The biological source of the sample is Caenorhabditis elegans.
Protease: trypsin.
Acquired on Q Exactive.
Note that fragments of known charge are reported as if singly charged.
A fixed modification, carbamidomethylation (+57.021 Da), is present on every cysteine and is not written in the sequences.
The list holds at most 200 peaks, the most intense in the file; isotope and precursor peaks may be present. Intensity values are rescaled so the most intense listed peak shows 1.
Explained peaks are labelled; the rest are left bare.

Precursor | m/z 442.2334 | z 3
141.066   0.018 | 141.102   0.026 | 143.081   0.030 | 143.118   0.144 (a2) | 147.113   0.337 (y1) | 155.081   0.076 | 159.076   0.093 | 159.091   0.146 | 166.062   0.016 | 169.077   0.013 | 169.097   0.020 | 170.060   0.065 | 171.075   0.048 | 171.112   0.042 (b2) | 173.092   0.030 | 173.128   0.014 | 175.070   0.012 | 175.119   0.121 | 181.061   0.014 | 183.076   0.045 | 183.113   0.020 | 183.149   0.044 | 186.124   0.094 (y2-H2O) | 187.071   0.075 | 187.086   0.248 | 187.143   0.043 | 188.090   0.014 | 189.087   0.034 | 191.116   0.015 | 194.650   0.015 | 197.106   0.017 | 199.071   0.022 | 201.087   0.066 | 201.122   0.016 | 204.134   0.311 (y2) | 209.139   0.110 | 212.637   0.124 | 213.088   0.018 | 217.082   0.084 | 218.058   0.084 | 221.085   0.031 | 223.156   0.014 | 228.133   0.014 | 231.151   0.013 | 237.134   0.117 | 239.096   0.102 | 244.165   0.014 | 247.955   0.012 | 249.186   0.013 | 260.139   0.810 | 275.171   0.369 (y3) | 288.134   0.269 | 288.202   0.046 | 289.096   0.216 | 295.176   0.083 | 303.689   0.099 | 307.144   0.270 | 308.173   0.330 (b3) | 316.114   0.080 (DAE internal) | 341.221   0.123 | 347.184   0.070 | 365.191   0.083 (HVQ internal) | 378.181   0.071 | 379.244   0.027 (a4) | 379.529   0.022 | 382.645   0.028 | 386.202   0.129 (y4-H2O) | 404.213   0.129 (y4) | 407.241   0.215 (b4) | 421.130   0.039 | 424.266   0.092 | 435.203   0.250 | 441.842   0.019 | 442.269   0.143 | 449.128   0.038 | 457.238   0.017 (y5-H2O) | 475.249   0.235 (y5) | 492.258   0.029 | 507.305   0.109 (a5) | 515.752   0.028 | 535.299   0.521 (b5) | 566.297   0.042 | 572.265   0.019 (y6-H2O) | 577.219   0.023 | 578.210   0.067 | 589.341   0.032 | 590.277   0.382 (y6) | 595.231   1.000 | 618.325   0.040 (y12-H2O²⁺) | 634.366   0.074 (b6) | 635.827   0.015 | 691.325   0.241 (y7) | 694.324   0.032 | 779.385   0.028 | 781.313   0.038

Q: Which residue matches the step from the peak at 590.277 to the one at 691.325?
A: The two peaks differ by 101.048; this matches threonine (T), residue mass 101.048.

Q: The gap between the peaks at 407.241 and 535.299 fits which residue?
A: Observed difference: 128.058. Matching residue: glutamine (Q). Residue mass: 128.059.

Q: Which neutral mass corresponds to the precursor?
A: That works out to 1323.678 Da: (m/z − 1.00728) × 3.

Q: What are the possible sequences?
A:
- AVHVQVTDAEAGK, 0.99

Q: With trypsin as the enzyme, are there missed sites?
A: No missed cleavages.